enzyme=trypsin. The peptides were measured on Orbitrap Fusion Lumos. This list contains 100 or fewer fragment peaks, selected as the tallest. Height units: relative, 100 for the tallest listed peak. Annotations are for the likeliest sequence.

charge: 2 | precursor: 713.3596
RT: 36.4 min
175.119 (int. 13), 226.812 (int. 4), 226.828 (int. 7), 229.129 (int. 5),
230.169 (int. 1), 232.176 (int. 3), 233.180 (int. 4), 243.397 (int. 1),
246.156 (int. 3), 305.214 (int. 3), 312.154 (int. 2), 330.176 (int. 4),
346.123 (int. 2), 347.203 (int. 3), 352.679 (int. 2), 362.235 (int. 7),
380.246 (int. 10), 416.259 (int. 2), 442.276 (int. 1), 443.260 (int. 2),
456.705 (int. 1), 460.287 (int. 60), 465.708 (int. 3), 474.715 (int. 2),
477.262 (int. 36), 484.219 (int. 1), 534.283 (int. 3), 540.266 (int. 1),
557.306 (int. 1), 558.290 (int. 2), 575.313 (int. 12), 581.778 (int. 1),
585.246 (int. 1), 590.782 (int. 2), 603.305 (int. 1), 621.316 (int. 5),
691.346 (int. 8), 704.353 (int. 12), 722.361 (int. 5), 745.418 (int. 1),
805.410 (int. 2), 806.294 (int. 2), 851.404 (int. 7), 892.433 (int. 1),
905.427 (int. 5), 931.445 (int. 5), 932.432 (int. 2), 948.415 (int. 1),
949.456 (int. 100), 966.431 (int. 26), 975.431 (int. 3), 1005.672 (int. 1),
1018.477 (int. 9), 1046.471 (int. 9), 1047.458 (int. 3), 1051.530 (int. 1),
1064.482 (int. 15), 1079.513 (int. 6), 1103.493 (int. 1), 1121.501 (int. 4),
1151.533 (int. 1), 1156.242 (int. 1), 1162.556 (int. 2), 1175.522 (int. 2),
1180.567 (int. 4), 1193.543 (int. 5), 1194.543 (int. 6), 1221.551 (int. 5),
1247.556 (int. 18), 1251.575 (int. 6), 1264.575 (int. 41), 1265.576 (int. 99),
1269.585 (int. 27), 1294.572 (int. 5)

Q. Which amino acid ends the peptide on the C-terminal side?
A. The residue is arginine (R).

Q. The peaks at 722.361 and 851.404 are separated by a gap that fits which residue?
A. Difference 129.043, in line with glutamate (E) (residue mass 129.043).

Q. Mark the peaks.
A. y1 175.12; y2-NH3 229.13; y2 246.16; cleaved tag 305.21; y3-NH3 330.18; internal TED 346.12; y3 347.20; y6^2+ 352.68; b1 362.24; y4-H2O 442.28; y4-NH3 443.26; y4 460.29; b2 477.26; b3 534.28; y5-H2O 557.31; y5-NH3 558.29; y5 575.31; b4-H2O 603.31; b4 621.32; y6 704.35; b5 722.36; y7 805.41; b6 851.40; y8 892.43; y9-H2O 931.45; y9-NH3 932.43; b7-H2O 948.42; y9 949.46; b7 966.43; y10-H2O 1046.47; y10-NH3 1047.46; y10 1064.48; b8 1079.51; b9-H2O 1162.56; b9 1180.57

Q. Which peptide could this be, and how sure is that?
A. (tmtpro)-GN(deam)GSTEDLTAR
Posterior probability: 99%

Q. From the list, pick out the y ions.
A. y1, y2, y3, y4, y5, y6, y7, y8, y9 and y10.

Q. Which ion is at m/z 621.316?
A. The ion observed at m/z 621.316 is b4. It represents the first 4 residues (GNGS), charge 1+.

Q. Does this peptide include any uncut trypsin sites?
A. None present.

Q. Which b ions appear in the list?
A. b1, b2, b3, b4, b5, b6, b7, b8 and b9.